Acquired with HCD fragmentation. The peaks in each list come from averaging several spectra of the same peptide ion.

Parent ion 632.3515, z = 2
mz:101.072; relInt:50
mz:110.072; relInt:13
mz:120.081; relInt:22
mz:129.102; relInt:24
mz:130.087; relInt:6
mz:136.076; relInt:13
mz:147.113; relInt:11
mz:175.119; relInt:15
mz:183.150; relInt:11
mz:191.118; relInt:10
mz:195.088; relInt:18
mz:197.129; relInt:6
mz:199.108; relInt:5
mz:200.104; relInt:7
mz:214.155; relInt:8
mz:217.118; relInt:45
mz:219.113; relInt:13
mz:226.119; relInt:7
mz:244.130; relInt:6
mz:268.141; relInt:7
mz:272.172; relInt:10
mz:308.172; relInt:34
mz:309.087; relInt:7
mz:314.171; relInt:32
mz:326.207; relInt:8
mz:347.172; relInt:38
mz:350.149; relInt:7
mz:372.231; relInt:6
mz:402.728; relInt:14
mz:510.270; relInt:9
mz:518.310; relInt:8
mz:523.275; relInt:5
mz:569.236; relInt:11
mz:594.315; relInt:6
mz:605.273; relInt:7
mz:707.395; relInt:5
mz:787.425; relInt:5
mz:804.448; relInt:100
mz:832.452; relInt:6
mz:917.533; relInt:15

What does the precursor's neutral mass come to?
In daltons, 1262.688, from (m/z − 1.00728) × 2.

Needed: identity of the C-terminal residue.
Residue: arginine (R).

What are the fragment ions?
m/z 175.12: y1+ +R
m/z 272.17: y2+ +P
m/z 523.28: y4+ +NH
m/z 594.32: y5+ +A
m/z 707.40: y6+ +L
m/z 804.45: y7+ +P
m/z 402.73: y7++
m/z 917.53: y8+ +L
m/z 219.11: b2+ +FA
m/z 347.17: b3+ +Q
m/z 787.43: y7-NH3+
m/z 191.12: a2+
m/z 200.10: int. AQ
m/z 101.07: Q immonium
m/z 110.07: H immonium
m/z 120.08: F immonium

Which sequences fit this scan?
FAQLPLANHPR (99%)

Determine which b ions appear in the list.
b2 and b3.

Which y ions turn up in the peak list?
y1, y2, y4, y5, y6, y7 and y8.

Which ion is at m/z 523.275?
The ion observed at m/z 523.275 is y4+. It represents the last 4 residues (NHPR), charge 1+.

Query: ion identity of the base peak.
What appears at m/z 804.448 is y7+, namely the last 7 residues (PLANHPR), charge 1+.